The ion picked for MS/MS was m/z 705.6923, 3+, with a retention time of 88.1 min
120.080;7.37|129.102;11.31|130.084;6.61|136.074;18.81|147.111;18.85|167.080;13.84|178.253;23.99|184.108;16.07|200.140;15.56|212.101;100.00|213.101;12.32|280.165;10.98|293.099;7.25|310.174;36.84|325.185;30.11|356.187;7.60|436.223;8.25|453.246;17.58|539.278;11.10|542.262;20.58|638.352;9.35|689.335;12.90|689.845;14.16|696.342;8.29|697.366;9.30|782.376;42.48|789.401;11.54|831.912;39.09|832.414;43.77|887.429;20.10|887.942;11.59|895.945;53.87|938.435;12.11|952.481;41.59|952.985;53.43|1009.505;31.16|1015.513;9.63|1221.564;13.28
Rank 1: PNIQVWRPADGNEVSAAYK
How sure: high, 99%
Chemical formula: C94H143N27O29
Precursor error: +0.3 ppm
Explained intensity: 78%
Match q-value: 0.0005
Residues the ladder does not order: P8-D10, G11-E13
Ion assignments:
m/z 147.111: y1 +K
m/z 310.174: y2 +Y
m/z 539.278: y5 +SAA
m/z 638.352: y6 +V
m/z 938.435: y9 +GNE
m/z 1221.564: y12 +PAD
m/z 689.335: y13 2+ +R
m/z 782.376: y14 2+ +W
m/z 831.912: y15 2+ +V
m/z 895.945: y16 2+ +Q
m/z 952.481: y17 2+ +I
m/z 1009.505: y18 2+ +N
m/z 212.101: b2 +PN
m/z 325.185: b3 +I
m/z 453.246: b4 +Q
m/z 832.414: b15 2+
m/z 129.102: y1-H2O
m/z 130.084: y1-NH3
m/z 887.429: y16-NH3 2+
m/z 436.223: b4-NH3
m/z 184.108: a2
m/z 136.074: imm(Y)
m/z 952.985: y17 2+ iso1

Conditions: Sample details: organism: Saccharomyces cerevisiae. The peptides result from digestion with trypsin. Fragmented using HCD.